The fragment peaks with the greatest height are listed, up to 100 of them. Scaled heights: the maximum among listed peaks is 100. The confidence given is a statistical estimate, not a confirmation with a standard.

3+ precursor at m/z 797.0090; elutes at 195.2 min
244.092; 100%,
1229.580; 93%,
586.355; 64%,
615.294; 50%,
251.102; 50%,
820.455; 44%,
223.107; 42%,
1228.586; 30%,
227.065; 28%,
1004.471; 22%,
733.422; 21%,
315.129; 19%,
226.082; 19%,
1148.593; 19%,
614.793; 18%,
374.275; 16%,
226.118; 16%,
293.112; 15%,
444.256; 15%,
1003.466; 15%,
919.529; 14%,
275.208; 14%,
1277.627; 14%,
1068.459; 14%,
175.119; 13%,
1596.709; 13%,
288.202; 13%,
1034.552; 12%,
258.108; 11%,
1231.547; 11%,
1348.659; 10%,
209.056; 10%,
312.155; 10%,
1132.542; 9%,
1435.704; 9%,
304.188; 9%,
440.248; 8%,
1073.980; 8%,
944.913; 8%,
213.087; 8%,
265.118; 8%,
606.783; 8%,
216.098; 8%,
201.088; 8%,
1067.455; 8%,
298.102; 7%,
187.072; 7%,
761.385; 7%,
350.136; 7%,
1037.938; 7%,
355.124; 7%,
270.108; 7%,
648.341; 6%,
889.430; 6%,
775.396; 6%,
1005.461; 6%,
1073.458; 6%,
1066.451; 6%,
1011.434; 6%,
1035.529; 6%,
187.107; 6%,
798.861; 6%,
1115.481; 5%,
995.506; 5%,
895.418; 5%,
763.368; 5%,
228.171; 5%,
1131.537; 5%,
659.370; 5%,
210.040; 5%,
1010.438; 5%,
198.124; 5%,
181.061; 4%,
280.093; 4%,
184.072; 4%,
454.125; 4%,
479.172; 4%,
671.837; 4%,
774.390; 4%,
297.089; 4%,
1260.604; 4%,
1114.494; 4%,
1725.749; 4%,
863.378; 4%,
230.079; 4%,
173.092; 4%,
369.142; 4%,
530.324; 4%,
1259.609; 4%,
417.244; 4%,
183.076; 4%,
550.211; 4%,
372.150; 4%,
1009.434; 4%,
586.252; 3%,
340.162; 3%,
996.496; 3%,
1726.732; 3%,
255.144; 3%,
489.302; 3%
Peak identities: 275.208 = y2 | 374.275 = y3 | 489.302 = y4 | 586.355 = y5 | 733.422 = y6 | 820.455 = y7 | 919.529 = y8 | 1034.552 = y9 | 1148.593 = y10 | 1277.627 = y11 | 1348.659 = y12 | 1435.704 = y13 | 1596.709 = y14 | 798.861 = y14++ | 1725.749 = y15 | 863.378 = y15++ | 944.913 = y16++ | 1009.434 = y17++ | 1037.938 = y18++ | 1073.458 = y19++ | 244.092 = b2 | 315.129 = b3 | 372.150 = b4 | 1259.609 = y11-H2O | 1260.604 = y11-NH3 | 226.082 = b2-H2O | 227.065 = b2-NH3 | 298.102 = b3-NH3 | 355.124 = b4-NH3 | 216.098 = a2 | 173.092 = internal-AE-CO | 183.076 = internal-AE-H2O | 187.072 = internal-GE | 187.107 = internal-VS | 201.088 = internal-AE | 213.087 = internal-PD | 228.171 = internal-VK | 258.108 = internal-AGE | 265.118 = internal-EY-CO | 293.112 = internal-EY | 312.155 = internal-PDV | 350.136 = internal-GEY | 440.248 = internal-PDVK | 454.125 = internal-YEC(+58.01) | 479.172 = internal-GEYE
Proposed peptide: DQAGEYEC(+58.01)SAENDVSFPDVKK
Confidence in the match: very high
Elemental formula: C100H149N25O41S
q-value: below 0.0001
Order not fixed by the main ion series: D1-Q2

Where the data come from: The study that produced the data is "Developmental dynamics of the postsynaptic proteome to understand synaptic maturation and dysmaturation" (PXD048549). The study's record names Callithrix jacchus and Mus musculus. Recorded for this sample: health: normal; time: adult; extract: postsynaptic density fraction. For digestion, trypsin was used. Spectra were recorded on Q Exactive HF-X using HCD fragmentation.